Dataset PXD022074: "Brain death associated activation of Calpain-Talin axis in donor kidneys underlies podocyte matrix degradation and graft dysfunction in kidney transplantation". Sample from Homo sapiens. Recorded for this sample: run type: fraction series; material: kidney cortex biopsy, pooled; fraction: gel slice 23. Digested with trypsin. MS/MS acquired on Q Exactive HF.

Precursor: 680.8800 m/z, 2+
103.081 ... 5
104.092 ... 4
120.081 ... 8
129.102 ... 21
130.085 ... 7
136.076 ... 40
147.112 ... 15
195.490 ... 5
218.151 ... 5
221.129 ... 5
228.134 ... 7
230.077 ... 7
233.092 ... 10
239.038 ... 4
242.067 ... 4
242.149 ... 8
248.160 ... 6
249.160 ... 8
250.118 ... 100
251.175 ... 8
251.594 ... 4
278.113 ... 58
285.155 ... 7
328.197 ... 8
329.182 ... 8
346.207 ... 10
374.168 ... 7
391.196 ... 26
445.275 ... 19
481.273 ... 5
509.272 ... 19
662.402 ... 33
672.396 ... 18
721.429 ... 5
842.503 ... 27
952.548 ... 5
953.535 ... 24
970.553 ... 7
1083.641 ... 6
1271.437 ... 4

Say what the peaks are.
- y1, 147.112
- y2, 218.151
- y3, 346.207
- y4, 445.275
- y6, 672.396
- y8, 842.503
- y9, 970.553
- y10, 1083.641
- b2, 278.113
- b3, 391.196
- y1-H2O, 129.102
- y1-NH3, 130.085
- y3-NH3, 329.182
- y6-NH3++, 328.197
- y9-NH3, 953.535
- b3-NH3, 374.168
- a2, 250.118
- internal-IN, 228.134
- internal-IQ, 242.149
- internal-GIN, 285.155
- immonium Y, 136.076

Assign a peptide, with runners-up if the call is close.
NYIQGINLVQAK [99%]